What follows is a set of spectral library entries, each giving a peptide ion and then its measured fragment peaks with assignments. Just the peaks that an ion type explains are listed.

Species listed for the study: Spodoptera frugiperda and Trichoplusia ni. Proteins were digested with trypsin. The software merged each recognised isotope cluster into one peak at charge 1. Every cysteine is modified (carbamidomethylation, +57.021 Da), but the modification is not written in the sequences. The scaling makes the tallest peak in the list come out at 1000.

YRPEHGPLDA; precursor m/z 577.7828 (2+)
110.071, int 254 (immonium H)
127.087, int 95 (internal-GP-CO)
136.076, int 131 (immonium Y)
155.081, int 183 (internal-GP)
183.149, int 154 (internal-PL-CO)
187.071, int 32 (y2-H2O)
205.082, int 36 (y2)
211.144, int 73 (internal-PL)
268.165, int 78 (internal-GPL)
303.145, int 237 (b2-NH3)
320.171, int 144 (b2)
326.170, int 96 (internal-PLD)
383.192, int 94 (internal-GPLD)
415.218, int 51 (y4)
518.272, int 48 (a4)
546.266, int 166 (b4)
655.331, int 344 (a5)
683.325, int 414 (b5)
712.350, int 210 (a6)
722.331, int 67 (b6-H2O)
740.346, int 1000 (b6)
809.404, int 58 (a7)
819.385, int 54 (b7-H2O)
835.386, int 36 (y8)
837.399, int 325 (b7)
922.488, int 211 (a8)
950.483, int 74 (b8)
1065.511, int 260 (b9)
Chance of being right: 99%